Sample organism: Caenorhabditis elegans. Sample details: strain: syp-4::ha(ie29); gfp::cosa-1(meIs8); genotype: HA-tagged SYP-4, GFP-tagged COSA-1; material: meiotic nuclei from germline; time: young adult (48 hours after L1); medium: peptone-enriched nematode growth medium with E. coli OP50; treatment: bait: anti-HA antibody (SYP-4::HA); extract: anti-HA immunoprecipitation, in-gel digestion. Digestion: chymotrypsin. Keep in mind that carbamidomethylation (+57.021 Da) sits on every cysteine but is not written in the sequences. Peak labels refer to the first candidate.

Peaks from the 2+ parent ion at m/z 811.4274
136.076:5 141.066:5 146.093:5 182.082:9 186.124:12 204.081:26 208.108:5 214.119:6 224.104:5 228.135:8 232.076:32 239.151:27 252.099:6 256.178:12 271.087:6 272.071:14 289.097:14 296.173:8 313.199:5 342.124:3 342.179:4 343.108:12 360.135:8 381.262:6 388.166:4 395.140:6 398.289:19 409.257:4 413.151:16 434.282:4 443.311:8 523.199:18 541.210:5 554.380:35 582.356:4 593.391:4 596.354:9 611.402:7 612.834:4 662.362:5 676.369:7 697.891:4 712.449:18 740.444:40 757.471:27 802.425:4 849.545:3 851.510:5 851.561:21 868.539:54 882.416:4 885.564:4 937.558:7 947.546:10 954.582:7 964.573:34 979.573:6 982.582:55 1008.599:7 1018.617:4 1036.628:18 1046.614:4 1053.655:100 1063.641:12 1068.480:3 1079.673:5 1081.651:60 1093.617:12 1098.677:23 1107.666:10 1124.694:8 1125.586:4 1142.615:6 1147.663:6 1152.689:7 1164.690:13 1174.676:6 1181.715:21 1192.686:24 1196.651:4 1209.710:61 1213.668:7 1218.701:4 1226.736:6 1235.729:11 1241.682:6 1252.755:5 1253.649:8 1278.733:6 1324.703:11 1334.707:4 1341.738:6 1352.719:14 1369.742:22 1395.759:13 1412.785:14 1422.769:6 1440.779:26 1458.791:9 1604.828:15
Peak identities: 182.082 y1 +Y | 413.151 y3 +CA | 541.210 y4 +Q | 882.416 y7 +KNV | 1068.480 y9 +GE | 256.178 b2 +VR | 313.199 b3 +G | 554.380 b5 +IK | 611.402 b6 +G | 740.444 b7 +E | 868.539 b8 +K | 982.582 b9 +N | 1081.651 b10 +V | 1209.710 b11 +Q | 1369.742 b12 +C | 1440.779 b13 +A | 395.140 y3-H2O | 523.199 y4-H2O | 239.151 b2-NH3 | 296.173 b3-NH3 | 409.257 b4-NH3 | 593.391 b6-H2O | 851.510 b8-NH3 | 964.573 b9-H2O | 1063.641 b10-H2O | 1192.686 b11-NH3 | 596.354 b11-H2O++ | 1352.719 b12-NH3 | 676.369 b12-H2O++ | 1422.769 b13-H2O | 712.449 a7 | 954.582 a9 | 1053.655 a10 | 1181.715 a11 | 1341.738 a12 | 1412.785 a13 | 802.425 precursor-H2O++ | 186.124 int. KG | 204.081 int. CA-CO | 214.119 int. NV | 228.135 int. VQ | 232.076 int. CA | 289.097 int. QC | 342.179 int. NVQ | 360.135 int. QCA | 388.166 int. VQC | 136.076 imm. Y
Putative peptide: VRGIKGEKNVQCAY (confidence 99%)
PTMs: only the fixed ones; Formula: C69H116N22O21S; Precursor error: -0.2 ppm; Backbone bonds with an ion: 11 of 13; Protein match: Malate dehydrogenase, mitochondrial (mdh-2, O02640); Organism: Caenorhabditis elegans; Neutral mass: 1620.840 Da; Order not shown by the fragments: V1-R2, I4-K5